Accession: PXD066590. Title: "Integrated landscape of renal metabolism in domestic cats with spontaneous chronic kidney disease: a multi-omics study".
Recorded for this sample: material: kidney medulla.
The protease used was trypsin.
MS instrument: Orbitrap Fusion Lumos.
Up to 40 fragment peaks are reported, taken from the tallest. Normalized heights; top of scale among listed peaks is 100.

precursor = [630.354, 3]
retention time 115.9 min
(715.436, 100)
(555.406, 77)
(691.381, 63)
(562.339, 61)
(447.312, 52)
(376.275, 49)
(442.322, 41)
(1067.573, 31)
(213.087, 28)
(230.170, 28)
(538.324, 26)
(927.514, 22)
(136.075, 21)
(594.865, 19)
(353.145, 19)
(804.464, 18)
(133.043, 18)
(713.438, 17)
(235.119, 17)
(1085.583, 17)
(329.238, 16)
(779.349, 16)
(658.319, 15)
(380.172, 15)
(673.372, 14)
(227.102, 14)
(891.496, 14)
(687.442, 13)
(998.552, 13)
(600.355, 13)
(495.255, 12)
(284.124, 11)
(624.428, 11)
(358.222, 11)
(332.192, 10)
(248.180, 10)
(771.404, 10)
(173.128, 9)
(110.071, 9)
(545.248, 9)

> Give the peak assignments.
y1 +K(tmt) at 376.275, y2 +A at 447.312, y3 +D at 562.339, y4 +E at 691.381, y5 +L at 804.464, y6 +S at 891.496, b1 +(tmt)-V at 329.238, b2 +L at 442.322, b3 +I at 555.406, b4 +C(cam) at 715.436, b6 +PD at 927.514, b7 +A at 998.552, b8 +S at 1085.583, y4-H2O at 673.372, b8-H2O at 1067.573, a4 at 687.442, internal PD at 213.087, internal PDA at 284.124, C(cam) immonium at 133.043, tag ion at 230.170

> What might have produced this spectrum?
(tmt)-VLIC(cam)PDASLEDAK(tmt)
Confidence in the match: near certain, 99%

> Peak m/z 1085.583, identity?
m/z 1085.583 = b8; the first 8 residues (VLICPDAS), charge 1+.

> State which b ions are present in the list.
b1, b2, b3, b4, b6, b7 and b8.

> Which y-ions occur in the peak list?
y1, y2, y3, y4, y5 and y6.